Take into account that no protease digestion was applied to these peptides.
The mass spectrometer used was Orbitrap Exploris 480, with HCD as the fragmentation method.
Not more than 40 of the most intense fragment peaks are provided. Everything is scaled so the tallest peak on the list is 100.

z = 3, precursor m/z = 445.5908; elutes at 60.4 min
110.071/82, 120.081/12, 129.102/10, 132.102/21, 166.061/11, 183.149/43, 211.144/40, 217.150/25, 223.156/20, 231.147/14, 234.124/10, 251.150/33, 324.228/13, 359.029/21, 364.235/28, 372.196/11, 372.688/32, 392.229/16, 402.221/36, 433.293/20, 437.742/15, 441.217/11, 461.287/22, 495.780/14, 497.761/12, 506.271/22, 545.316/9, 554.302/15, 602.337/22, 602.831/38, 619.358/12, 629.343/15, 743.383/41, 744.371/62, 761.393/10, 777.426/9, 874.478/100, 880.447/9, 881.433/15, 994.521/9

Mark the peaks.
110.071 is Imm-H; 120.081 is Imm-F; 132.102 is y1; 183.149 is a2; 211.144 is b2; 223.156 is int. LH-CO; 231.147 is b4^2+; 251.150 is int. LH; 324.228 is b3; 364.235 is int. LLH; 433.293 is a4; 437.742 is y7^2+; 461.287 is b4; 495.780 is b8^2+; 497.761 is y8-NH3^2+; 506.271 is y8^2+; 545.316 is b9^2+; 554.302 is y9-NH3^2+; 602.337 is b10^2+; 619.358 is y10^2+; 629.343 is int. PERFV; 743.383 is int. PERFVN; 777.426 is y6; 874.478 is y7

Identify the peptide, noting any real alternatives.
PLLHPERFVNL
P(correct): 0.99

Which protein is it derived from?
26S proteasome regulatory subunit 7 (PSMC2, P35998, Homo sapiens), residues 194 to 204.

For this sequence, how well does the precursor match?
The calculated m/z is 445.5908, so the error is -0.1 ppm.

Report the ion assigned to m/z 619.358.
m/z 619.358: y10^2+, the last 10 residues (LLHPERFVNL), charge 2+.